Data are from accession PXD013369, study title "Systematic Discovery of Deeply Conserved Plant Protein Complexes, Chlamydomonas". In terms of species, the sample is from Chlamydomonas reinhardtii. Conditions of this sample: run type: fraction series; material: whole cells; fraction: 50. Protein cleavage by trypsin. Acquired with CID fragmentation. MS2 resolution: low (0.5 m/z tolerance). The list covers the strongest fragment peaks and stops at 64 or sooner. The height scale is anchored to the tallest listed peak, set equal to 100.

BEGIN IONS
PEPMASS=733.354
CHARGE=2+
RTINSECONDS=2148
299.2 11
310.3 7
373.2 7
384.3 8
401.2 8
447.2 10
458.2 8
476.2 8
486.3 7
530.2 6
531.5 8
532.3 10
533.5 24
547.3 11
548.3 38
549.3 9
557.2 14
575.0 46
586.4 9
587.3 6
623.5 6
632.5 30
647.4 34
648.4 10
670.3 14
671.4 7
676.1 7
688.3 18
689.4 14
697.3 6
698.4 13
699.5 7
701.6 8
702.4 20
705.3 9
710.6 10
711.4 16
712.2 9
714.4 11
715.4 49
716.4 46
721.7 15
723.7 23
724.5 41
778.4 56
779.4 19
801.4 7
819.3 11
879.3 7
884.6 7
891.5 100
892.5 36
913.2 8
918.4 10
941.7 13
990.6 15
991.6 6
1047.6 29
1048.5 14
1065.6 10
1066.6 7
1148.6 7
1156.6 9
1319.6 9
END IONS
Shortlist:
1) SDDTGVLMVTHYK: 0.99
Mods: none; Chemical formula: C63H100N16O22S; Explained intensity: 60%; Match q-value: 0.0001; Protein match: Uncharacterized protein (CHLRE_07g339700v5, A8ITJ3); Organism: Chlamydomonas reinhardtii; Observed mass: 1464.693 Da
Explained peaks: 310.3 y2; 401.2 b4-H2O; 447.2 y3; 458.2 b5-H2O; 476.2 b5; 530.2 y4-H2O; 548.3 y4; 549.3 y4 iso1; 557.2 b6-H2O; 575.0 y10 2+; 623.5 y11-H2O 2+; 632.5 y11 2+; 647.4 y5; 648.4 y5 iso1; 670.3 b7-H2O; 671.4 b7-H2O iso1; 688.3 b7; 724.5 p-H2O 2+; 778.4 y6; 779.4 y6 iso1; 801.4 b8-H2O; 819.3 b8; 891.5 y7; 892.5 y7 iso1; 918.4 b9; 990.6 y8; 1047.6 y9; 1048.5 y9 iso1; 1148.6 y10; 1156.6 b11; 1319.6 b12